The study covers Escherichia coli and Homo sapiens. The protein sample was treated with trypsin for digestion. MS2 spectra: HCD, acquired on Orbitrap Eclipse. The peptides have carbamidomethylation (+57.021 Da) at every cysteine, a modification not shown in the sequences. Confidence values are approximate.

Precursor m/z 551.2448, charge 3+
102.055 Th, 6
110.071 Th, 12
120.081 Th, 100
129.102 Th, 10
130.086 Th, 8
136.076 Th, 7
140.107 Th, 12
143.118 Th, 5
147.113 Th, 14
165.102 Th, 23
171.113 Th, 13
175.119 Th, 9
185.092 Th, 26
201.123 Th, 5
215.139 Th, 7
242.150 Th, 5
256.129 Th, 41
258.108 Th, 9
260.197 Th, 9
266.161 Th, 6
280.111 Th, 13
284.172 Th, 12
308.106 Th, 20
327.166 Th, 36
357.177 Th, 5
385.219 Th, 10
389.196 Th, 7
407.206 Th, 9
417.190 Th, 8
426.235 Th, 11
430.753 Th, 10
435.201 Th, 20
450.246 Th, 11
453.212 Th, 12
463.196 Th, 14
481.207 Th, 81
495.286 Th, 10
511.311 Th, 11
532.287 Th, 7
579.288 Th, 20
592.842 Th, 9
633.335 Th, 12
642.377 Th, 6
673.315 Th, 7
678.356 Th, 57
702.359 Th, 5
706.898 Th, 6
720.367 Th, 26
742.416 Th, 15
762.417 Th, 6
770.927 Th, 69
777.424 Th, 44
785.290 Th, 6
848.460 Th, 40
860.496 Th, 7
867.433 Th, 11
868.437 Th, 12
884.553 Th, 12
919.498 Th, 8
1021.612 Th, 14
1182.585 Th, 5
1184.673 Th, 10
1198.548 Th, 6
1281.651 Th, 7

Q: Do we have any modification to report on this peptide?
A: The answer is no.

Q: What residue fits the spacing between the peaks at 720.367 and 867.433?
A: Between the peaks lies a gap of 147.066, matching phenylalanine (F), for which the residue mass is 147.068.

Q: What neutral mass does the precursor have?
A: 1650.713 Da, which is the difference m/z − 1.00728 multiplied by 3.

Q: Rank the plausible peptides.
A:
1) FCFSNEFSTFTHK, probability 0.99

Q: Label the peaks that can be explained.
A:
120.081	imm(F)
720.367	y6
308.106	b2
147.113	y1
280.111	a2
284.172	y2
633.335	y5
110.071	imm(H)
868.437	y7 isotope
867.433	y7
129.102	y1-H2O
385.219	y3
130.086	y1-NH3
532.287	y4
785.290	b6
102.055	imm(E)
266.161	y2-H2O
702.359	y6-H2O

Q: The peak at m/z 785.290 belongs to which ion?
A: mz=785.290; ion=b6; description=the first 6 residues (FCFSNE), charge 1+

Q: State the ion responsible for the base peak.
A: m/z 120.081 = imm(F); the immonium ion of phenylalanine.

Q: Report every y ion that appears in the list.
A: y1, y2, y3, y4, y5, y6 and y7.

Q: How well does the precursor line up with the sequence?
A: theoretical_mz=551.2452; error=-0.7 ppm.